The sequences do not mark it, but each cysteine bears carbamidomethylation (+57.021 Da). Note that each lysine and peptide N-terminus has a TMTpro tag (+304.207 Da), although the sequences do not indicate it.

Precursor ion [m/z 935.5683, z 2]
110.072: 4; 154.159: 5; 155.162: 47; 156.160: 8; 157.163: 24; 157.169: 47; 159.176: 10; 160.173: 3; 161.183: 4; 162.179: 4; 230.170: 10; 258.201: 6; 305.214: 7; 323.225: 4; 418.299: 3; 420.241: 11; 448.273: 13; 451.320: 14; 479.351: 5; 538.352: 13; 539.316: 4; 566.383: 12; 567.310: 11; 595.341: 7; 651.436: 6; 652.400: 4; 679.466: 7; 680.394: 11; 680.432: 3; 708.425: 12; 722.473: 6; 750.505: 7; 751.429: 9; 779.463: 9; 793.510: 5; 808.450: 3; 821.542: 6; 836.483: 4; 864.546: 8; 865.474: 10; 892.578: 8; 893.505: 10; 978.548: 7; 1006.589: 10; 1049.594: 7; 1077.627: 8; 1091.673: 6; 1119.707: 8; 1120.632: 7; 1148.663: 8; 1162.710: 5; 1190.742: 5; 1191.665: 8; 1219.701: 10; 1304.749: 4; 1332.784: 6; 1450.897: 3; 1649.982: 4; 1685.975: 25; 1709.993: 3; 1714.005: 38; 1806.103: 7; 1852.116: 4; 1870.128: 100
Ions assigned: y1 +K at 451.320; y2 +S at 538.352; y3 +N at 652.400; y5 +VI at 864.546; y8 +NAL at 1162.710; b3 +FLE[Methyl] at 708.425; b5 +NA at 893.505; b6 +L at 1006.589; b9 +VIN at 1332.784; a3 at 680.432; p at 1870.128; cleaved tag at 305.214
Matches: {"FLE[Methyl]NALVINSK": "doubtful, 30%", "FLE[Methyl]ANLVINSK": "doubtful, 10%"}
The peaks leave doubt about the order of one residue pair.
Precursor neutral mass: 1869.122 Da

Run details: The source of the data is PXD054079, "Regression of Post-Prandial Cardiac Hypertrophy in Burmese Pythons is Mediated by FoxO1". The sample analysed here came from Python bivittatus. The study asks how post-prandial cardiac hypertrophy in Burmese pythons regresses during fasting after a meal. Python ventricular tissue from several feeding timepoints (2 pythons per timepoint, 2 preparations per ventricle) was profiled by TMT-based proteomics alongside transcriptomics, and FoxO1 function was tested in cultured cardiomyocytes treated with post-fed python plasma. Conditions of this sample: material: heart ventricle tissue; mixed: pooled feeding timepoints (TMT multiplex). Protein digestion was performed with trypsin. Spectra from Q Exactive HF-X. Multiply charged fragments may be listed at their singly charged m/z, since the data were charge-deconvoluted.